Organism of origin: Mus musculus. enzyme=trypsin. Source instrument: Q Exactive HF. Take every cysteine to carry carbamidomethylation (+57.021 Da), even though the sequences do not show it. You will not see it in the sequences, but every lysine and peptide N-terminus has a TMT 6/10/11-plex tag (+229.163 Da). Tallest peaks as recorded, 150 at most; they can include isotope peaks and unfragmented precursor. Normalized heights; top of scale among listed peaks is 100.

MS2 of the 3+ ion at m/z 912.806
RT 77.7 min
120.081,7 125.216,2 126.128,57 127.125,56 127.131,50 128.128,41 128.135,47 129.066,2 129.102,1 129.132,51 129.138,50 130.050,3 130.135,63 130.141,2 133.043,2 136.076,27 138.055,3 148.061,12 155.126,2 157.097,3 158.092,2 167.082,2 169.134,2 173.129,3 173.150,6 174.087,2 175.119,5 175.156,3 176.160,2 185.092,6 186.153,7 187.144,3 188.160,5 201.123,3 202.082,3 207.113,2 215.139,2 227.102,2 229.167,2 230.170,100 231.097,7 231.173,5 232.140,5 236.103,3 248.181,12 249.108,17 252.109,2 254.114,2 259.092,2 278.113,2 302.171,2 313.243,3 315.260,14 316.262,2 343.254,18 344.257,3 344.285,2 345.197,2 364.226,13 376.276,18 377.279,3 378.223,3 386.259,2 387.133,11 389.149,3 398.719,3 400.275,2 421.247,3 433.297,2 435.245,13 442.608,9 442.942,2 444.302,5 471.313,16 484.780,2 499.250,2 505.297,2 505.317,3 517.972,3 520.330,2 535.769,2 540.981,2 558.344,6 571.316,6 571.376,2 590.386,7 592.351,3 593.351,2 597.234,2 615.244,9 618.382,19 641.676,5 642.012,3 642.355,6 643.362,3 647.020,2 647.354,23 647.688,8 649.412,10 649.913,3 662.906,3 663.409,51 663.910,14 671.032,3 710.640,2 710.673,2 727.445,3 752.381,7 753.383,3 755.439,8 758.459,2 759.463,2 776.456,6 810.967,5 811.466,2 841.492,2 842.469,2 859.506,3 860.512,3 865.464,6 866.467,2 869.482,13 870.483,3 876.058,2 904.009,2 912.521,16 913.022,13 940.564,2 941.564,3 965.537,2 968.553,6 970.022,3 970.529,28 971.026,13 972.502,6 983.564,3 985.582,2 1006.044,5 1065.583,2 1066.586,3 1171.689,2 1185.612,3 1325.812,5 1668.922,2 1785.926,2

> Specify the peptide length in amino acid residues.
A total of 19 residues.

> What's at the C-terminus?
E = glutamate.

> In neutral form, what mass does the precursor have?
2735.396 Da, found by subtracting 1.00728 from the m/z and multiplying the difference by 3.

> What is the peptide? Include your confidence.
IQFHNVKPECLDAYNSLTE - high

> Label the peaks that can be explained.
120.08 = F immonium, 126.13 = tag reporter, 127.13 = tag reporter, 127.13 = tag reporter, 128.13 = tag reporter, 128.14 = tag reporter, 129.13 = tag reporter, 129.14 = tag reporter, 130.05 = y1-H2O, 130.14 = tag reporter, 130.14 = tag reporter, 133.04 = C(cam) immonium, 136.08 = Y immonium, 148.06 = y1, 173.13 = int. SL-CO, 174.09 = int. NS-CO, 187.14 = int. LT-CO, 201.12 = int. SL, 202.08 = int. NS, 215.14 = int. LT, 227.10 = int. PE, 230.17 = whole tag, 231.10 = y2-H2O, 231.17 = whole tag isotope, 249.11 = y2, 252.11 = int. HN, 278.11 = int. YN, 302.17 = int. SLT, 315.26 = a1, 316.26 = a1 isotope, 343.25 = b1, 344.26 = b1 isotope, 378.22 = b4^2, 387.13 = int. PEC, 389.15 = int. CLD, 435.25 = b5^2, 471.31 = b2, 484.78 = b6^2, 571.38 = int. NVK, 590.39 = a3, 615.24 = int. PECLD, 618.38 = b3, 663.41 = b7^2, 663.91 = b7^2 isotope, 727.45 = a4, 755.44 = b4, 776.46 = b9^2, 841.49 = a5, 869.48 = b5, 870.48 = b5 isotope, 904.01 = b11-H2O^2, 968.55 = b6, 970.53 = b12^2, 971.03 = b12^2 isotope, 1006.04 = b13^2, 1325.81 = b7

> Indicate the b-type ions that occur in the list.
b1, b2, b3, b4, b5, b6, b7, b9, b12 and b13.